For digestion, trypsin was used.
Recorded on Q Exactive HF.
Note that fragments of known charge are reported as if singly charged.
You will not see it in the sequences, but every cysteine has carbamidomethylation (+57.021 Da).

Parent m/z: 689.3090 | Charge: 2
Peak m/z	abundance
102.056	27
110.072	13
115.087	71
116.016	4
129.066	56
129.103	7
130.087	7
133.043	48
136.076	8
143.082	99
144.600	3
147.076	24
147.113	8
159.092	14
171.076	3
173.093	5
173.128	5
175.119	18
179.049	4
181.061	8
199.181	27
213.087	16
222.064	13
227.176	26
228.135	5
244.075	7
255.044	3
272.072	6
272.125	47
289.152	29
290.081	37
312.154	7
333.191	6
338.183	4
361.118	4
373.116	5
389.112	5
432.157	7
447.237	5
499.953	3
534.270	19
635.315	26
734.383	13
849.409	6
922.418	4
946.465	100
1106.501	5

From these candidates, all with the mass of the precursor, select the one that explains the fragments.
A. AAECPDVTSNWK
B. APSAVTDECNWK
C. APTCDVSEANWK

Which one? A, AAECPDVTSNWK. Ion types: b and y; matched: 12 for A, 3 for B and 3 for C.

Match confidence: 99%
Peak labels: immonium E (102.056), a(2) (115.087), y(1)-H2O (129.103), y(1)-NH3 (130.087), immonium C(cam) (133.043), b(2) (143.082), y(1) (147.113), immonium W (159.092), int. PD (213.087), int. EC-H2O (272.072), b(3) (272.125), int. EC (290.081), int. PDV (312.154), y(2) (333.191), int. AEC (361.118), int. CPD (373.116), b(4) (432.157), y(3) (447.237), y(4) (534.270), y(5) (635.315), y(6) (734.383), y(7) (849.409), y(8) (946.465), y(9) (1106.501)